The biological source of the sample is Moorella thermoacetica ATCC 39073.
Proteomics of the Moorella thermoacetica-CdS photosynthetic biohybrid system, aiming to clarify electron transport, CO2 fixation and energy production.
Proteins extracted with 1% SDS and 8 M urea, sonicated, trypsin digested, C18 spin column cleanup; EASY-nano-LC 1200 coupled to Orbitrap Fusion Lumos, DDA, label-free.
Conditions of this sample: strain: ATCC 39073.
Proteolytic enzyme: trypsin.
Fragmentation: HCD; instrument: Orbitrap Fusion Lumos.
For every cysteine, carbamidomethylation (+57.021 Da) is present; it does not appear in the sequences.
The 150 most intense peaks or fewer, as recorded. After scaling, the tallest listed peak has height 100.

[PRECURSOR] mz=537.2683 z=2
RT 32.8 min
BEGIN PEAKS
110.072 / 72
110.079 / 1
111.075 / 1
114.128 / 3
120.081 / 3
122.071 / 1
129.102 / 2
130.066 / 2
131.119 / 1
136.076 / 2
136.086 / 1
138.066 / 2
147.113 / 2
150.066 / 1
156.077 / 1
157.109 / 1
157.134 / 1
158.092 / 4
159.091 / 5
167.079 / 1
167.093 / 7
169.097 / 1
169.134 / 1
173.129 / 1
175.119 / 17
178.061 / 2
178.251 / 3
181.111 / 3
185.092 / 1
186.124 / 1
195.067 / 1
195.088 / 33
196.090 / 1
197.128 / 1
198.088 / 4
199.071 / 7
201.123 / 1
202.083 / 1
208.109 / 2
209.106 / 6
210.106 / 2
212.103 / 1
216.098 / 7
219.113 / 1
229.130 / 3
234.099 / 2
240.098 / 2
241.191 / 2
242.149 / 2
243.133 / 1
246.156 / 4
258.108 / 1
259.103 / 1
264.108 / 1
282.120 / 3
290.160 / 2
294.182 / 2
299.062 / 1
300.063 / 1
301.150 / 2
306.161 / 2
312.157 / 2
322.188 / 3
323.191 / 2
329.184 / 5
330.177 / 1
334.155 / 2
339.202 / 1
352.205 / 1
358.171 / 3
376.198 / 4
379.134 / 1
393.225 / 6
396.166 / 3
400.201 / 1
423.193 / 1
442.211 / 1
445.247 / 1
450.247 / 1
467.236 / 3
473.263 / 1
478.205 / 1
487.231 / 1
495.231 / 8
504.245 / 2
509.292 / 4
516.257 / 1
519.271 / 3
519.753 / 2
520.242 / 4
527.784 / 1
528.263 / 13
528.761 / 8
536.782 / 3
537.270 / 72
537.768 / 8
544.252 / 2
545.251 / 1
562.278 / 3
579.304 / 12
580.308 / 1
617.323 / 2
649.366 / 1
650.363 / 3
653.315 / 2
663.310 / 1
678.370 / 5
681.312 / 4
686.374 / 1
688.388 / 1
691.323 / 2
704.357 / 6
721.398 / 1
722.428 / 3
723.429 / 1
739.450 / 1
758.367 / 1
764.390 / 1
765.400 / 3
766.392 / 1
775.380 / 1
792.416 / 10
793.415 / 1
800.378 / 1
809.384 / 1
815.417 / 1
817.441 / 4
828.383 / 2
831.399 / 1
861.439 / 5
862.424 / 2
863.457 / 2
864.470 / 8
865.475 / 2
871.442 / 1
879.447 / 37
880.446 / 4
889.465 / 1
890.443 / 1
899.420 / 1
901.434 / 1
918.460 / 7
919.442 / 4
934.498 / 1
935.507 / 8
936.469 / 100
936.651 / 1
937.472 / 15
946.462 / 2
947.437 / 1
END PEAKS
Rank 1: HGSNVWFAR (confidence 99%)
Modifications: none
Molecular formula: C49H68N16O12
Calculated monoisotopic mass: 1072.5203 Da
Mass error: +1.7 ppm
Matched intensity: 72%
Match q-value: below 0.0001
Residues the ladder does not order: none
Fragment matches:
mz,ion
936.469,y8+
110.072,immonium H
537.270,prec++
879.447,y7+
195.088,b2+
175.119,y1+
937.472,y8+ M+1
528.263,prec-H2O++
579.304,y4+
792.416,y6+
528.761,prec-H2O++ M+1
495.231,b5+
537.768,prec++ M+1
167.093,a2+
918.460,y8-H2O+
393.225,y3+
861.439,y7-H2O+
678.370,y5+
159.091,immonium W
246.156,y2+
880.446,y7+ M+1
919.442,y8-NH3+
376.198,y3-NH3+
681.312,b6+
158.092,y1-NH3+
467.236,a5+
562.278,y4-NH3+
358.171,internal GSNV
229.130,y2-NH3+
396.166,b4+
120.081,immonium F
282.120,b3+
828.383,b7+
862.424,y7-NH3+
301.150,internal SNV
306.161,internal WF-CO
653.315,a6+
334.155,internal WF
111.075,immonium H M+1
899.420,b8+
379.134,b4-NH3+
202.083,internal SN
264.108,b3-H2O+
487.231,internal SNVW
157.109,y1-H2O+
259.103,internal GSN
478.205,b5-NH3+
793.415,y6+ M+1
580.308,y4+ M+1
400.201,internal NVW
196.090,b2+ M+1
219.113,internal FA
Probably mixed in: QEISLEEAR (2+, m/z 537.77): b2+ 258.108, y4+ 504.245, y5+ 617.323, y6+ 704.357, y7+ 817.441